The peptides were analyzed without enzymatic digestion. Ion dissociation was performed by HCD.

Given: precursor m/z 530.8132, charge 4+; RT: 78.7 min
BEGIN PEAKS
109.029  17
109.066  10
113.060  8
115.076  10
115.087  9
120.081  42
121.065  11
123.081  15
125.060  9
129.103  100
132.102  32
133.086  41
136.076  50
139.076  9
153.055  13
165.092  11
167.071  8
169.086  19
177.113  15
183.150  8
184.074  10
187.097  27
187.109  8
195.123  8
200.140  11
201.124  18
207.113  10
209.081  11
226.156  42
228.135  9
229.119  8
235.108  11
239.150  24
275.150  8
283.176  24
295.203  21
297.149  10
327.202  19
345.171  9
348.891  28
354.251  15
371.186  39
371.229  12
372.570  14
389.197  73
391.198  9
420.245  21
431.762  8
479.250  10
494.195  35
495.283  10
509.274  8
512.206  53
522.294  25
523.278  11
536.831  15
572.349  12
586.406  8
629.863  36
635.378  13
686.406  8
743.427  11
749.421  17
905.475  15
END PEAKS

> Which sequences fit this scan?
1) PKKPPAKDPLADLNIKDFL | confident, 99%

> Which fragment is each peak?
120.081: immonium F, 132.102: y(1), 226.156: b(2), 354.251: b(3), 391.198: internal KDF, 420.245: b(12)+++, 431.762: b(8)++, 509.274: internal PPAKD, 522.294: y(4), 536.831: b(10)++, 572.349: b(11)++, 629.863: b(12)++, 635.378: y(5), 686.406: b(13)++, 743.427: b(14)++, 749.421: y(6)

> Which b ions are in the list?
b2, b3, b8, b10, b11, b12, b13 and b14.

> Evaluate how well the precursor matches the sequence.
Calculated m/z: 530.8083; error: +9.2 ppm.